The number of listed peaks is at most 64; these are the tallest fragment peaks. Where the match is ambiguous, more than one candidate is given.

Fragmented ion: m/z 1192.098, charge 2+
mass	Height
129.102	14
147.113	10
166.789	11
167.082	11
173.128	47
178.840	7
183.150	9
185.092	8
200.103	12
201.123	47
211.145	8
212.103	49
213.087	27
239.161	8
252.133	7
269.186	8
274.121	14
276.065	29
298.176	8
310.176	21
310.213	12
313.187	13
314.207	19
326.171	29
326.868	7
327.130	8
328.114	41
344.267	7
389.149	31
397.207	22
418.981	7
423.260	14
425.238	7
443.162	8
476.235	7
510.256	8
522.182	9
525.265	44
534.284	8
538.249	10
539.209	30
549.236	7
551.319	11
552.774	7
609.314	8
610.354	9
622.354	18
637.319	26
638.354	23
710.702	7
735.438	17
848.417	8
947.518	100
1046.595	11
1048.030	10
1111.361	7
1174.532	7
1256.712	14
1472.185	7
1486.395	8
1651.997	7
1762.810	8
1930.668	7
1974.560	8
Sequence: SLLC[+57.0215]DPNPDDPLVPDIAQIYK
Estimated probability: 0.99
Formula: C106H167N25O35S | Theoretical neutral mass: 2382.1777 Da | Cleavages seen: 11 of 20 | Protein: Ubiquitin-conjugating enzyme E2 D1 (UBE2D1, P51668) | Location: 108-128 | Protein's organism: Homo sapiens | Measured neutral mass: 2382.181 Da | Stretches of unproven order: S1-L2, C4-D10, P11-L12, P14-D15
Fragment annotation:
m/z 129.102: y1-H2O
m/z 147.113: y1
m/z 173.128: a2
m/z 201.123: b2
m/z 310.176: y2
m/z 310.213: internal PLV
m/z 313.187: internal IAQ
m/z 314.207: b3
m/z 326.171: internal DPL
m/z 327.130: internal DPN
m/z 328.114: internal PDD
m/z 389.149: internal LC[+57.0215]D
m/z 397.207: internal PDIA
m/z 423.260: y3
m/z 425.238: internal DPLV
m/z 525.265: internal PDIAQ
m/z 538.249: internal PDDPL
m/z 539.209: internal PNPDD
m/z 551.319: y4
m/z 622.354: y5
m/z 637.319: internal PDDPLV
m/z 735.438: y6
m/z 947.518: y8
m/z 1046.595: y9
m/z 1256.712: y11

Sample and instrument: The sample derives from Homo sapiens. Sample conditions: clinical group: histologically normal; time: adult; material: monocytes; extract: basic reversed-phase peptide fractionation; method: basic reversed-phase fractionation, LTQ Orbitrap Velos; fraction: 24. Precursor fragmentation: HCD.